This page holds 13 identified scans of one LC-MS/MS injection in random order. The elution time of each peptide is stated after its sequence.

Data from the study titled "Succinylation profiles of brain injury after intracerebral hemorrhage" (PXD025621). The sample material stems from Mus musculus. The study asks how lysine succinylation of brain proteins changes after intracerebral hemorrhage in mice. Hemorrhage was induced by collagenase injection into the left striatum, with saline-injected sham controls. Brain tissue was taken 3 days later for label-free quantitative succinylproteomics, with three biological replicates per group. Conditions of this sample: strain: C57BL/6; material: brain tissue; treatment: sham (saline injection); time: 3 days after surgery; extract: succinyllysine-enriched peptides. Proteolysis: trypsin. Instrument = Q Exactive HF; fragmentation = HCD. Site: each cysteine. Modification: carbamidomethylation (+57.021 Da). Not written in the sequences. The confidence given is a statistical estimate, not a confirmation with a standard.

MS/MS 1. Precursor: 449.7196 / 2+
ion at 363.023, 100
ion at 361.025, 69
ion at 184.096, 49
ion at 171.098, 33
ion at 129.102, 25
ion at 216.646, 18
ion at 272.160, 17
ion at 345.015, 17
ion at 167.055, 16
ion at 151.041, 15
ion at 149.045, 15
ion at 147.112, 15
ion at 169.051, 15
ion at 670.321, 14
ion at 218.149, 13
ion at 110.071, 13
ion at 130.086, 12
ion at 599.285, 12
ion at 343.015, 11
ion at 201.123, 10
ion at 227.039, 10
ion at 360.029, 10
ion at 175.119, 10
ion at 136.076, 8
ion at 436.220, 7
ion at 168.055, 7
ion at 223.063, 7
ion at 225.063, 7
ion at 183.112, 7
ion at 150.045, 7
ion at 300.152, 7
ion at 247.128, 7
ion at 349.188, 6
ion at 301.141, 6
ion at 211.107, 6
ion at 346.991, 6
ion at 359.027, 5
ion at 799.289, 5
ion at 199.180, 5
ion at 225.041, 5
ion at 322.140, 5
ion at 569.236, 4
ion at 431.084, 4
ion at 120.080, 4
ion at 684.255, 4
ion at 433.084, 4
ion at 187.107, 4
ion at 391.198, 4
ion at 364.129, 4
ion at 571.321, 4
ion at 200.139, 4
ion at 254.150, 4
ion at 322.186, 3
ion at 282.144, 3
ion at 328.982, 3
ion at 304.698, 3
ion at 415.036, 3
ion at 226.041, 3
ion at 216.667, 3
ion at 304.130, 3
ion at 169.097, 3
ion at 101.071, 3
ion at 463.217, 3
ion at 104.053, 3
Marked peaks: 104.053 immonium M, 129.102 y1-H2O, 130.086 y1-NH3, 136.076 immonium Y, 147.112 y1, 200.139 y2-H2O, 201.123 a1, 218.149 y2, 272.160 a2, 282.144 b2-H2O, 300.152 b2, 349.188 y3, 436.220 y4, 463.217 b3, 599.285 y5, 670.321 y6
Proposed sequence: K(+100.02)AYSMAK, probability 0.99
RT (min): 7.0

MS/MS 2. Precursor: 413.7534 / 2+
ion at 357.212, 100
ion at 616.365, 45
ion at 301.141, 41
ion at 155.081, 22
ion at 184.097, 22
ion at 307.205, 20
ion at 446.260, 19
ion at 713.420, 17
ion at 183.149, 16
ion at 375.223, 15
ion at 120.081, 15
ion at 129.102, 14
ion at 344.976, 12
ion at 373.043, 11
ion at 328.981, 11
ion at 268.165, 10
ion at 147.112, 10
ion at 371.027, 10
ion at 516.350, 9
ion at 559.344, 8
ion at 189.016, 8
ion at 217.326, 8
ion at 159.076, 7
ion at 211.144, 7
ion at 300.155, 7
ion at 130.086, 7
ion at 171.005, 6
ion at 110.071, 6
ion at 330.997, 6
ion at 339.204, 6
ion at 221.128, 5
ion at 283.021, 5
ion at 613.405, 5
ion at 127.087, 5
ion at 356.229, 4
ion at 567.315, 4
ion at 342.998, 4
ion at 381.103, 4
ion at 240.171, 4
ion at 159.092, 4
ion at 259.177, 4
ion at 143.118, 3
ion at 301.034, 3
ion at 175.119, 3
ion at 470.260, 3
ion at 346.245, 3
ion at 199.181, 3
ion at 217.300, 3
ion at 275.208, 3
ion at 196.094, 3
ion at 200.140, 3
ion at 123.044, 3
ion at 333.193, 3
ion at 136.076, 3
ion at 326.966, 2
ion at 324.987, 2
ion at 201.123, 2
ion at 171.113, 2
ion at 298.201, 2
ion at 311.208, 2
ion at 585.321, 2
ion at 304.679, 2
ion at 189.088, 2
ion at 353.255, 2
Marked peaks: 127.087 internal PG-CO, 129.102 y1-H2O, 130.086 y1-NH3, 143.118 internal GI-CO, 147.112 y1, 155.081 internal PG, 171.113 internal GI, 183.149 a2, 211.144 b2, 240.171 a3, 268.165 b3, 300.155 internal AK(+100.02), 339.204 internal PGIA, 357.212 y6++, 375.223 y2, 446.260 y3, 470.260 internal GIAK(+100.02), 559.344 y4, 567.315 internal PGIAK(+100.02), 616.365 y5, 713.420 y6
Proposed sequence: LPGIAK(+100.02)K, probability 0.99
RT (min): 13.6

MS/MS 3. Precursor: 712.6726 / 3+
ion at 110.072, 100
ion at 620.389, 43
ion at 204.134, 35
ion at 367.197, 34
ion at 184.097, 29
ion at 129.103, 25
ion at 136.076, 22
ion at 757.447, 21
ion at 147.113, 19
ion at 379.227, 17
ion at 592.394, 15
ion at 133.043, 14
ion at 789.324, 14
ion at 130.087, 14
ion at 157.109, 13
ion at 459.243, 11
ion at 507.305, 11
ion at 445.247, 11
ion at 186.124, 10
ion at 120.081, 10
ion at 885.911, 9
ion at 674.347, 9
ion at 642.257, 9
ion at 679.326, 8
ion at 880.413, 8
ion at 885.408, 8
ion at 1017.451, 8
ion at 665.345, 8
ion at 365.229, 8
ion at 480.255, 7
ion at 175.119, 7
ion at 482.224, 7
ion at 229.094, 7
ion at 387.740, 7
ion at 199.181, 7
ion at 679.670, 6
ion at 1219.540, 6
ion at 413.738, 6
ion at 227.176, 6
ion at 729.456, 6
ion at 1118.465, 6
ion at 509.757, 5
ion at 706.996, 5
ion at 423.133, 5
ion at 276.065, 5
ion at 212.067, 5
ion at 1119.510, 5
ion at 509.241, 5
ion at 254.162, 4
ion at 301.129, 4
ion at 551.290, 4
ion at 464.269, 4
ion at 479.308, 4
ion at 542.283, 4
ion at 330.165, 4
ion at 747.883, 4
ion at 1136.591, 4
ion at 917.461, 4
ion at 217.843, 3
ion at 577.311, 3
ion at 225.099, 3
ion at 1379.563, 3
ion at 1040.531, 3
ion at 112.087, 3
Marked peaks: 110.072 immonium H, 112.087 immonium R-NH3, 120.081 immonium F, 129.103 y1-H2O, 130.087 y1-NH3, 133.043 immonium C(cam), 136.076 immonium Y, 147.113 y1, 186.124 y2-H2O, 204.134 y2, 254.162 b2, 276.065 internal CD, 330.165 internal TK(+100.02), 367.197 y3, 379.227 b7++, 423.133 internal FCD, 459.243 b8++, 479.308 a5, 482.224 y4, 507.305 b5, 551.290 b10-H2O++, 592.394 a6, 620.389 b6, 642.257 y5, 665.345 b11-H2O++, 674.347 b11++, 706.996 precursor-NH3+++, 729.456 a7, 747.883 b12++, 757.447 b7, 789.324 y6, 885.408 b14++, 885.911 b14++ 13C, 1219.540 y9, 1379.563 y10
Proposed sequence: RPPGVLHCTTK(+100.02)FCDYGK, probability 0.99
RT (min): 16.4

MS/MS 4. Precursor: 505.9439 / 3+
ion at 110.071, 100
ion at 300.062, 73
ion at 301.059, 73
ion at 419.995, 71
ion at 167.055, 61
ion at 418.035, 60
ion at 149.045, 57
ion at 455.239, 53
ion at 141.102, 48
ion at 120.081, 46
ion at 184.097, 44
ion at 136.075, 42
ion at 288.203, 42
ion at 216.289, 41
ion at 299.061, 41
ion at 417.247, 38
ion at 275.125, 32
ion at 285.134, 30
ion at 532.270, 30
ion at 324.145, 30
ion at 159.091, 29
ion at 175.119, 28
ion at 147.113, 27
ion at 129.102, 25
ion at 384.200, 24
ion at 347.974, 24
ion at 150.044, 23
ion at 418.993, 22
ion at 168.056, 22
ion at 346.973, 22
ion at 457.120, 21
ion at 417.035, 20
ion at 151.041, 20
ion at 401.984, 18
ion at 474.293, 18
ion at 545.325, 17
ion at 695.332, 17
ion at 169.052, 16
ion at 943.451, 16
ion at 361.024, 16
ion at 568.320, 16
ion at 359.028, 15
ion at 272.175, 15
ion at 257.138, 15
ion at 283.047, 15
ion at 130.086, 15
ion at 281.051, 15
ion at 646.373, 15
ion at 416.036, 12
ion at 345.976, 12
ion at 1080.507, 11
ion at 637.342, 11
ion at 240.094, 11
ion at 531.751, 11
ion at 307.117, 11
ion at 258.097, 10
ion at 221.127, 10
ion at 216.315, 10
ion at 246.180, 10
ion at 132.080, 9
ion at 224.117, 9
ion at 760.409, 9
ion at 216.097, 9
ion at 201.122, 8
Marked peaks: 110.071 immonium H, 120.081 immonium F, 129.102 y1-H2O, 130.086 y1-NH3, 147.113 y1, 246.180 y2, 257.138 a2, 285.134 b2, 384.200 b3, 455.239 b4, 474.293 y3, 545.325 y4, 568.320 b5, 637.342 b6-H2O, 646.373 y5, 760.409 y6
Proposed sequence: HFVALSTNTAK(+100.02)VK, probability 0.99
RT (min): 16.7

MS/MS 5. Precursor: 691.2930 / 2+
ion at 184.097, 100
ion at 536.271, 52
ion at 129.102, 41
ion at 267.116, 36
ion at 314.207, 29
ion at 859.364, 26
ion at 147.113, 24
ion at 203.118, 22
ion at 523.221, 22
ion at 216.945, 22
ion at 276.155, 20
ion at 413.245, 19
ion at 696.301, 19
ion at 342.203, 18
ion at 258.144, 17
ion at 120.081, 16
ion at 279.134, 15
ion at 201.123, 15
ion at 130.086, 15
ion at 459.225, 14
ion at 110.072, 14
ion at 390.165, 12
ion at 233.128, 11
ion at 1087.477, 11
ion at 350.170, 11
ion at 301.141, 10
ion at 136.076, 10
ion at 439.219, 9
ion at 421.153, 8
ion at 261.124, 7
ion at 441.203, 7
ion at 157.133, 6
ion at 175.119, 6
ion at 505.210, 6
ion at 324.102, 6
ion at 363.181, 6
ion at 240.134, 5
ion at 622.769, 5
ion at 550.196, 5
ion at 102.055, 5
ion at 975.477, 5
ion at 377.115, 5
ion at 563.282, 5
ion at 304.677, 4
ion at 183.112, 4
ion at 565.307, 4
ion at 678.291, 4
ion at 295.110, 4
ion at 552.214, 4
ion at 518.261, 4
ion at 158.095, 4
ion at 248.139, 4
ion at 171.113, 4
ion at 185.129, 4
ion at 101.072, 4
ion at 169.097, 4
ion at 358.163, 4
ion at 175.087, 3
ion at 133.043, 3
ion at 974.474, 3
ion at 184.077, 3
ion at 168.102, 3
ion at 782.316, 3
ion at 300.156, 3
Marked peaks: 102.055 immonium E, 120.081 immonium F, 129.102 y1-H2O, 130.086 y1-NH3, 133.043 immonium C(cam), 136.076 immonium Y, 147.113 y1, 258.144 y2-H2O, 267.116 a2, 276.155 y2, 295.110 b2, 390.165 internal PYE, 421.153 internal YCP, 439.219 y3, 459.225 b3-CH4SO, 505.210 b3-H2O, 518.261 y4-H2O, 523.221 b3, 536.271 y4, 550.196 internal CPYE, 552.214 internal K(+100.02)YC, 678.291 y5-H2O, 696.301 y5, 782.316 b5-CH4SO, 859.364 y6, 1087.477 y7
Proposed sequence: M(+15.99)FK(+100.02)YCPYEK, probability 0.99
RT (min): 17.0

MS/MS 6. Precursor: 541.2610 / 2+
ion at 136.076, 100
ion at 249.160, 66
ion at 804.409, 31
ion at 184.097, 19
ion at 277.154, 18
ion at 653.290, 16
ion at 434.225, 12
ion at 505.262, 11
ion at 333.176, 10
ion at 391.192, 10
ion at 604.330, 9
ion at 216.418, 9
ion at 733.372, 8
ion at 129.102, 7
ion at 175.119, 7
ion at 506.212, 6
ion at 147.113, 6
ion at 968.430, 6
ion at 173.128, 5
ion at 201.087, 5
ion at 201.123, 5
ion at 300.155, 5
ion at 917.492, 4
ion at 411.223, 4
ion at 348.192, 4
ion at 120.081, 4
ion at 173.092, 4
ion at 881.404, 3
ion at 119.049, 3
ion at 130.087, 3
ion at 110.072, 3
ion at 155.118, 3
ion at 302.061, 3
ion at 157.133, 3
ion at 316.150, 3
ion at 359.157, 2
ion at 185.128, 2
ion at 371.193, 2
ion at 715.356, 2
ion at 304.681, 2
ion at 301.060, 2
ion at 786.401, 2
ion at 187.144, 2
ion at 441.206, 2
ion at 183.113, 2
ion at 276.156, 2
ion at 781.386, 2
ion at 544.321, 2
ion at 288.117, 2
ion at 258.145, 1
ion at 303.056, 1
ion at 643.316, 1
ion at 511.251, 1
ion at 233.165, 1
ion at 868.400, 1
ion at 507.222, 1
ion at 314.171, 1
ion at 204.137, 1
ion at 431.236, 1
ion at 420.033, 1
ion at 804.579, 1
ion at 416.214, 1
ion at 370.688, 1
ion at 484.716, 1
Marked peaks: 120.081 immonium F, 173.128 a2, 175.119 y1, 183.113 b2-H2O, 201.123 b2, 391.192 y3, 411.223 b3-H2O, 441.206 y6++, 484.716 y7++, 506.212 y4, 653.290 y5, 881.404 y6, 968.430 y7
Proposed sequence: LSK(+100.02)FDSER, probability 0.99
RT (min): 11.0

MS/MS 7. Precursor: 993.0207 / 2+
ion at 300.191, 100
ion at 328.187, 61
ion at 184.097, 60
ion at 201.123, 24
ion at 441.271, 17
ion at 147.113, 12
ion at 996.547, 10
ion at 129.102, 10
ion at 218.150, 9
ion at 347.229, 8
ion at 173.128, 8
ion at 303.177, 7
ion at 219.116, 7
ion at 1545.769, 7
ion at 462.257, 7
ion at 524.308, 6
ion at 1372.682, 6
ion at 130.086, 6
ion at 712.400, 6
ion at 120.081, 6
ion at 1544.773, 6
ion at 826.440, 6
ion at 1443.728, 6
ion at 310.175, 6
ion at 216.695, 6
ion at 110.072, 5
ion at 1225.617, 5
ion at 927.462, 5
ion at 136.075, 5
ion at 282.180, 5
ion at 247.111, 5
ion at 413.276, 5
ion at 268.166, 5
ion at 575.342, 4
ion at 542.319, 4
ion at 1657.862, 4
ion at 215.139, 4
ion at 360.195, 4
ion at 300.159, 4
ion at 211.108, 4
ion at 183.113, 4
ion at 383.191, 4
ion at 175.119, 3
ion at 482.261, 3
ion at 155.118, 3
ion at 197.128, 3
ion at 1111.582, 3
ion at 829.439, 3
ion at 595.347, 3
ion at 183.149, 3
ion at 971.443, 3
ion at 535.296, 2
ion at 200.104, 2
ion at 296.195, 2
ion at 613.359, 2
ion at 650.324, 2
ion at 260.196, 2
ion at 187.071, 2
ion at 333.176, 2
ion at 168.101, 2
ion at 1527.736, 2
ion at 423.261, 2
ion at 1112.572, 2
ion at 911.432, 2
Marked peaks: 110.072 immonium H, 120.081 immonium F, 129.102 y1-H2O, 130.086 y1-NH3, 147.113 y1, 197.128 internal IT-H2O, 201.123 a1, 215.139 internal IT, 260.196 y2, 300.191 a2, 310.175 b2-H2O, 328.187 b2, 347.229 y3, 413.276 a3, 423.261 b3-H2O, 441.271 b3, 462.257 y4, 524.308 b4-H2O, 542.319 b4, 575.342 y5, 595.347 b5-H2O, 613.359 b5, 712.400 y6, 826.440 y7, 829.439 y15++, 996.547 y9, 1111.582 y10, 1225.617 y11, 1372.682 y12, 1443.728 y13, 1527.736 y14-NH3, 1544.773 y14, 1545.769 y14 13C, 1657.862 y15
Proposed sequence: K(+100.02)VITAFNDGLNHLDSLK, probability 0.99
RT (min): 34.3

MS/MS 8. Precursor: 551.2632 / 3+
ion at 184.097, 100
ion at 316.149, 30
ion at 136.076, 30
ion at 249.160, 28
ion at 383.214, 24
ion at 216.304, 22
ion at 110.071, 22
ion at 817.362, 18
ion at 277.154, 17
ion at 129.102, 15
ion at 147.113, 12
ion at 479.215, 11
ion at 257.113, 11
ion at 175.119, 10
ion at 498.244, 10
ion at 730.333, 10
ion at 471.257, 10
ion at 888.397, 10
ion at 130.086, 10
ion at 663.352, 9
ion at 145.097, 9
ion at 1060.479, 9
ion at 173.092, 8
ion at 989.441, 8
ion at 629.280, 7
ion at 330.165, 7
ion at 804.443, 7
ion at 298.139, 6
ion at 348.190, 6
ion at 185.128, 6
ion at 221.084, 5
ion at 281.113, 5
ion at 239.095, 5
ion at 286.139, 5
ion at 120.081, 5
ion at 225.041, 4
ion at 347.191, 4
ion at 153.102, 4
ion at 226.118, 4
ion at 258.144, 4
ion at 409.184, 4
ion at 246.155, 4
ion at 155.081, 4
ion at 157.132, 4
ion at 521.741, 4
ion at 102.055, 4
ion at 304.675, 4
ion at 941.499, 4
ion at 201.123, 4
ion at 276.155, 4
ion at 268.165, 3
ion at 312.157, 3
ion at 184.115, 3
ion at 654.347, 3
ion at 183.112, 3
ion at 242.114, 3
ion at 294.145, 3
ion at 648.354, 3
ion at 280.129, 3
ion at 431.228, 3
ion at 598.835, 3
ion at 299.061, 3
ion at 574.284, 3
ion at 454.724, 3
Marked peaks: 110.071 immonium H, 136.076 immonium Y, 175.119 y1, 246.155 y2, 298.139 b2-H2O, 316.149 b2, 348.190 internal YLA, 383.214 y3, 409.184 y7++, 479.215 b3, 498.244 y4, 521.741 y10-H2O++, 574.284 b4-H2O, 629.280 y5, 730.333 y6, 817.362 y7, 888.397 y8, 989.441 y9, 1060.479 y10
Proposed sequence: SK(+100.02)YLATASTMDHAR, probability 0.99
RT (min): 13.7

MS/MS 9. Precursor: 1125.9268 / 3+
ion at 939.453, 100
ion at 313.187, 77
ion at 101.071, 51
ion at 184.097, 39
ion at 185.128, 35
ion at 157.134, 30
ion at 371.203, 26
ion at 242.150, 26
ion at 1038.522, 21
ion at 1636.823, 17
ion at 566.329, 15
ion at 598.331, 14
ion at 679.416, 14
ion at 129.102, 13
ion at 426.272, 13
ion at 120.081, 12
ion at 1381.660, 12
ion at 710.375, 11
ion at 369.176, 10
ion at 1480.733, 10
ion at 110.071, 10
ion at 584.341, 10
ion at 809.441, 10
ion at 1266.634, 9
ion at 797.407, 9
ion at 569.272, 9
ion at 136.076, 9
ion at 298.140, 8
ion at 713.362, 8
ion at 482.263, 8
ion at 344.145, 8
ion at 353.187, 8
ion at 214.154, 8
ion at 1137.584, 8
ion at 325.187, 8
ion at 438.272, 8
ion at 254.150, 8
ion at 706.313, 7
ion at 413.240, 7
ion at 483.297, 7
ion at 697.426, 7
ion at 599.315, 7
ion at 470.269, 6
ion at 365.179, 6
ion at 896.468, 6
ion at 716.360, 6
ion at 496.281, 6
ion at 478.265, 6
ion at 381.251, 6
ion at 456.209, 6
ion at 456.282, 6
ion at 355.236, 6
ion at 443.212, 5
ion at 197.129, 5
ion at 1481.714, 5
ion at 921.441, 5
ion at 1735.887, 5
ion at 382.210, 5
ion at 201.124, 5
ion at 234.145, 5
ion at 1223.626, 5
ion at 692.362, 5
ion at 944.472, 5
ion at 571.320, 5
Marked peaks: 101.071 immonium Q, 110.071 immonium H, 120.081 immonium F, 129.102 y1-H2O, 157.134 a2, 185.128 b2, 197.129 internal VP, 214.154 internal LQ-CO, 234.145 y2, 242.150 internal LQ, 298.140 internal PAE, 313.187 b3, 344.145 internal VDE, 355.236 internal LQL, 369.176 internal PAEA, 371.203 y3, 413.240 internal ALK(+100.02), 426.272 b4, 443.212 internal VVDE, 470.269 y4, 482.263 internal PAEAL, 483.297 b5, 566.329 b6-H2O, 584.341 b6, 598.331 y5, 679.416 b7-H2O, 697.426 b7, 706.313 internal PEDQVH, 710.375 internal PAEALK(+100.02), 713.362 y6, 921.441 y8-H2O, 939.453 y8, 1038.522 y9, 1137.584 y10, 1266.634 y11, 1381.660 y12, 1480.733 y13, 1636.823 y15, 1735.887 y16
Proposed sequence: ALQLGTLFSPAEALK(+100.02)VGVVDEVVPEDQVHSK, probability 0.99
RT (min): 51.8

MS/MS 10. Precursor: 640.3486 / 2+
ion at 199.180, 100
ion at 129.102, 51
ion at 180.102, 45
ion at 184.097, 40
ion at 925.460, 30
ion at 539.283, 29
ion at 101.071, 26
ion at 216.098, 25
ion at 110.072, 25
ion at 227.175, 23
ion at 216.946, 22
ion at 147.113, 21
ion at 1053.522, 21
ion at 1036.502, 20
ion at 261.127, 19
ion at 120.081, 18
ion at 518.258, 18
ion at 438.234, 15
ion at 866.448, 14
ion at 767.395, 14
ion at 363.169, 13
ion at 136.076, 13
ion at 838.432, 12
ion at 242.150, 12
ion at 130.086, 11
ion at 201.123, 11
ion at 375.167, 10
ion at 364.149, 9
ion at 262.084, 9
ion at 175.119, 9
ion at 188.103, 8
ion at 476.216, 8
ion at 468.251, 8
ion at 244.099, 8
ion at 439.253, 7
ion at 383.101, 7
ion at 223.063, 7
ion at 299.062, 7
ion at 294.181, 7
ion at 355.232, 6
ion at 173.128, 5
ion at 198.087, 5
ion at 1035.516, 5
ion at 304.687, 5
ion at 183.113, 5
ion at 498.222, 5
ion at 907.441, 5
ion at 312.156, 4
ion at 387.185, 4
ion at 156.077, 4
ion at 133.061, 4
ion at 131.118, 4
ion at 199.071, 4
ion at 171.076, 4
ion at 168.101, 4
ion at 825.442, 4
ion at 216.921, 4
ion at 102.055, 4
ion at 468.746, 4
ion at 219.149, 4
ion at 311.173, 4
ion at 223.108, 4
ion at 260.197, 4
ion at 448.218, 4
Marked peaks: 101.071 immonium Q, 120.081 immonium F, 129.102 y1-H2O, 130.086 y1-NH3, 147.113 y1, 188.103 internal QS-CO, 198.087 internal QS-H2O, 199.180 a2, 216.098 internal QS, 227.175 b2, 242.150 internal IQ, 294.181 y2, 355.232 b3, 387.185 internal SAK(+100.02), 438.234 y4, 518.258 y9-H2O++, 539.283 y5, 767.395 y6, 825.442 b7-NH3, 838.432 y7, 907.441 y8-H2O, 925.460 y8, 1035.516 y9-H2O, 1036.502 y9-NH3, 1053.522 y9
Proposed sequence: IIQSAK(+100.02)TGSFK, probability 0.99
RT (min): 12.9

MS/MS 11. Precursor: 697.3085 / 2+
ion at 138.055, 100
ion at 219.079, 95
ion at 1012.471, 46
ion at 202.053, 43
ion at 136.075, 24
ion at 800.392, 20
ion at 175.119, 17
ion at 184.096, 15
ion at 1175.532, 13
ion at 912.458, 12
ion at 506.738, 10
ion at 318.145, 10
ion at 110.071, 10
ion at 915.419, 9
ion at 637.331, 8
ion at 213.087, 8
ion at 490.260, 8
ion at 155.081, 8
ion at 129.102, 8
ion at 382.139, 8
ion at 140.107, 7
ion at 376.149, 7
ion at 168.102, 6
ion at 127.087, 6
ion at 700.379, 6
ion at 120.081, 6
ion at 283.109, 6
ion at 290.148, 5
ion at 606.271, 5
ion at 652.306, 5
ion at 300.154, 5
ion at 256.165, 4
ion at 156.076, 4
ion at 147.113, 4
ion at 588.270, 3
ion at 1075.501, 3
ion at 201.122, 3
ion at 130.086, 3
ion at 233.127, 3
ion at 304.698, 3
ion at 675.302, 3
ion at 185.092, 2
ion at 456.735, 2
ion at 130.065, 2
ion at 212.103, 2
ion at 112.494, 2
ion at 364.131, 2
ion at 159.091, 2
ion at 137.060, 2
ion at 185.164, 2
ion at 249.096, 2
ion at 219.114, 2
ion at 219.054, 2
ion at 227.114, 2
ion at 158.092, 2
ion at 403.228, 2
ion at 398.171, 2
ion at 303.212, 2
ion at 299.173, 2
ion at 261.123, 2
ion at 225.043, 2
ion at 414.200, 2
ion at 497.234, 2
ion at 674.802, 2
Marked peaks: 120.081 immonium F, 136.075 immonium Y, 155.081 b2-CH4SO, 158.092 y1-NH3, 175.119 y1, 185.092 internal PD-CO, 213.087 internal PD, 219.079 b2, 233.127 internal YP-CO, 261.123 internal YP, 318.145 b3-CH4SO, 364.131 b3-H2O, 376.149 internal YPD, 382.139 b3, 398.171 internal YFS, 403.228 y2, 490.260 y3, 506.738 y7++, 588.270 y8++, 637.331 y4, 800.392 y5, 915.419 y6, 1012.471 y7, 1175.532 y8
Proposed sequence: AM(+15.99)YPDYFSK(+100.02)R, probability 0.99
RT (min): 22.6

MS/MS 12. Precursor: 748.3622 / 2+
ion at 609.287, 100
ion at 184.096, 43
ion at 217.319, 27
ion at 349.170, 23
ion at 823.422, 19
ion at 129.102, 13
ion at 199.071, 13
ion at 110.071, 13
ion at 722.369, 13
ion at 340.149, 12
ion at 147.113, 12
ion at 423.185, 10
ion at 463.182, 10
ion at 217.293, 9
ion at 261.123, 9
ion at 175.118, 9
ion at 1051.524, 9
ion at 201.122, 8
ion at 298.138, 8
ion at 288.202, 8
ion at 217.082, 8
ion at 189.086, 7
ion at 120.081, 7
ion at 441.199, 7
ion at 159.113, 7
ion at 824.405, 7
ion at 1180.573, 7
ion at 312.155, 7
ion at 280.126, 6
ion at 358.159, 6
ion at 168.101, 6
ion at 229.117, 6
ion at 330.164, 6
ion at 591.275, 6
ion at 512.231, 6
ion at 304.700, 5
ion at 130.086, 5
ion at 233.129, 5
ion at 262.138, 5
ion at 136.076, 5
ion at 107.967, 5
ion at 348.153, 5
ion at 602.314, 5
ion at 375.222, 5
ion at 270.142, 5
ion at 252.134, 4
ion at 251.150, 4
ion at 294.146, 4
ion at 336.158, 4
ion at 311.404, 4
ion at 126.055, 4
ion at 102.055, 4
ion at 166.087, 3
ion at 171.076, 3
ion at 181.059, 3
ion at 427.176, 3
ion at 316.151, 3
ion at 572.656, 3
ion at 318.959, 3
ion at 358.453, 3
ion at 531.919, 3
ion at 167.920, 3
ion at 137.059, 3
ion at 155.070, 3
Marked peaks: 102.055 a1, 129.102 y1-H2O, 130.086 y1-NH3, 136.076 immonium Y, 147.113 y1, 189.086 a2, 199.071 b2-H2O, 201.122 internal VE-CO, 217.082 b2, 229.117 internal VE, 233.129 internal PY-CO, 261.123 internal PY, 262.138 y2, 298.138 b3-H2O, 312.155 internal K(+100.02)T-H2O, 316.151 b3, 330.164 internal K(+100.02)T, 340.149 internal EK(+100.02)-H2O, 348.153 internal PYS, 349.170 y3, 358.159 internal EK(+100.02), 427.176 b4-H2O, 463.182 internal PYSD, 512.231 y4, 591.275 y5-H2O, 609.287 y5, 722.369 y6, 823.422 y7, 1051.524 y8, 1180.573 y9
Proposed sequence: ESVEK(+100.02)TIPYSDK, probability 0.99
RT (min): 17.8

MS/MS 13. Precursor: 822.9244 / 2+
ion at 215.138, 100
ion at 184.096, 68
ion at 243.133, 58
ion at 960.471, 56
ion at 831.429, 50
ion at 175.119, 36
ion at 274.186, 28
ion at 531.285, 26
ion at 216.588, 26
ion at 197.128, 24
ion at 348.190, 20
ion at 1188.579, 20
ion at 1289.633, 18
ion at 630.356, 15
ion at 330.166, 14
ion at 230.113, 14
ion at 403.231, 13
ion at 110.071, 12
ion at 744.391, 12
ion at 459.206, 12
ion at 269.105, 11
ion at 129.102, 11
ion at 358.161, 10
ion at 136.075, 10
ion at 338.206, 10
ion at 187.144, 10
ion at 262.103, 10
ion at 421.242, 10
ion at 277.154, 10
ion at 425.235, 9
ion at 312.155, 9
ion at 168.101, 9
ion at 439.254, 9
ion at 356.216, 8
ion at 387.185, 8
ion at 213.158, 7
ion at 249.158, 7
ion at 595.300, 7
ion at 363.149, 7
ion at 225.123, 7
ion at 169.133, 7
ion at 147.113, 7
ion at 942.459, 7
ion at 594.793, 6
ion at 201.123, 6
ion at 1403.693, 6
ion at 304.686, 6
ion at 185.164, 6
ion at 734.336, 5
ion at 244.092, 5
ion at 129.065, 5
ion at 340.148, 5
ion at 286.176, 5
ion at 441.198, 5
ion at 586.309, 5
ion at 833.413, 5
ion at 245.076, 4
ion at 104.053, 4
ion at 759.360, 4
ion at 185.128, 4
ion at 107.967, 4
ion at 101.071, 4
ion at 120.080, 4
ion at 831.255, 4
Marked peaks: 101.071 immonium Q, 175.119 y1, 215.138 a2, 225.123 b2-H2O, 243.133 b2, 274.186 y2, 312.155 internal TK(+100.02)-H2O, 330.166 internal TK(+100.02), 338.206 b3-H2O, 340.148 internal K(+100.02)E-H2O, 356.216 b3, 358.161 internal K(+100.02)E, 403.231 y3, 439.254 b4-H2O, 441.198 internal TK(+100.02)E-H2O, 459.206 internal TK(+100.02)E, 531.285 y4, 594.793 y9++, 595.300 y9++ 13C, 630.356 y5, 744.391 y6, 831.429 y7, 942.459 y8-H2O, 960.471 y8, 1188.579 y9, 1289.633 y10
Proposed sequence: EILTK(+100.02)ESNVQEVR, probability 0.99
RT (min): 19.0